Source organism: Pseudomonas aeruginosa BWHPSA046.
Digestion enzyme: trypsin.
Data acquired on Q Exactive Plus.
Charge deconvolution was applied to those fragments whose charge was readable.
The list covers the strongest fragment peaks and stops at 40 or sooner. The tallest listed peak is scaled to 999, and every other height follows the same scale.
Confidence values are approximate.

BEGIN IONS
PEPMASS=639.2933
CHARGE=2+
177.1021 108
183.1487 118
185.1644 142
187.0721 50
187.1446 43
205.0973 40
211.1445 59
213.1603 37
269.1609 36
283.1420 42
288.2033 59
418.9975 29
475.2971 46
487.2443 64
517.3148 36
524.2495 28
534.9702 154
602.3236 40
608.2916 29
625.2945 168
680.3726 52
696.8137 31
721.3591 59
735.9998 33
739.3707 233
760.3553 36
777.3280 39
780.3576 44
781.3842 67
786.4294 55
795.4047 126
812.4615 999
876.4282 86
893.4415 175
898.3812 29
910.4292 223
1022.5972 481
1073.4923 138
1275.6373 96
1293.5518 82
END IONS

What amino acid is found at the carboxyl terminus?
Arginine [R].

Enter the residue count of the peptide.
A total of 10 residues.

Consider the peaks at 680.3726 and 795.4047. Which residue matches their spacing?
Observed 115.0321, residue mass 115.0269, matched to aspartate (D).

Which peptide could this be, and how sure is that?
GFYDDYQTLR
Certainty: very high, 99%

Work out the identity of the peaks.
a2 at 177.10, b2 at 205.10, y2 at 288.20, y4 at 517.31, y5 at 680.37, y6 at 795.40, y7 at 910.43, y8 at 1073.49